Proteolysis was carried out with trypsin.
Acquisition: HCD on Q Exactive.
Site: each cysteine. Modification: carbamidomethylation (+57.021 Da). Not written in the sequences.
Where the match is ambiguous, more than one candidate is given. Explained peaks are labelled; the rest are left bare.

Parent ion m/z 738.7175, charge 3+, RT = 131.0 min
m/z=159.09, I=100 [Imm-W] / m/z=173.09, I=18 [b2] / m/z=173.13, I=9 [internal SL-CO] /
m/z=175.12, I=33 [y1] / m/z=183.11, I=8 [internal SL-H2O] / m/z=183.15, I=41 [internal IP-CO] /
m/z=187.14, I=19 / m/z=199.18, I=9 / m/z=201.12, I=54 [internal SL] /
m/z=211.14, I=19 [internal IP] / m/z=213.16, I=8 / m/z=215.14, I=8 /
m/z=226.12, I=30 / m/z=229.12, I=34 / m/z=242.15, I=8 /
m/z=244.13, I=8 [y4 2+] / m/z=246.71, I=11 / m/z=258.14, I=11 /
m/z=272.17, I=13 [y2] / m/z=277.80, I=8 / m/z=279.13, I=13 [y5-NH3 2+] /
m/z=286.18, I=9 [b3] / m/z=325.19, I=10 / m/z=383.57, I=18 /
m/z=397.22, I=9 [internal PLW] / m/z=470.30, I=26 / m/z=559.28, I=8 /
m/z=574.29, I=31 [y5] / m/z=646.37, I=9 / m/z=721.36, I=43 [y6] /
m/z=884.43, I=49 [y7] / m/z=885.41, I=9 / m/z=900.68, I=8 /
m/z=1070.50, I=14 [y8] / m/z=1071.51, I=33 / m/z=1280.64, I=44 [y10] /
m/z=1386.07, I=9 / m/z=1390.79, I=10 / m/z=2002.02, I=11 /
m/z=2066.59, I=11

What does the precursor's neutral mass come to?
Applying (m/z − 1.00728) × 3 yields 2213.131 Da.

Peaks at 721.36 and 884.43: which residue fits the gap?
A difference of 163.07 is observed; it matches tyrosine (Y), residue mass 163.06.

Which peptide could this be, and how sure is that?
TALMSLFGIPLWYFSQSPR
Assignment confidence: 0.99
Other possibilities: none in contention

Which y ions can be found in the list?
y1, y2, y4, y5, y6, y7, y8 and y10.

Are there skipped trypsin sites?
No missed sites.

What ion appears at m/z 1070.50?
The ion at m/z 1070.50 is y8, corresponding to the last 8 residues (WYFSQSPR), charge 1+.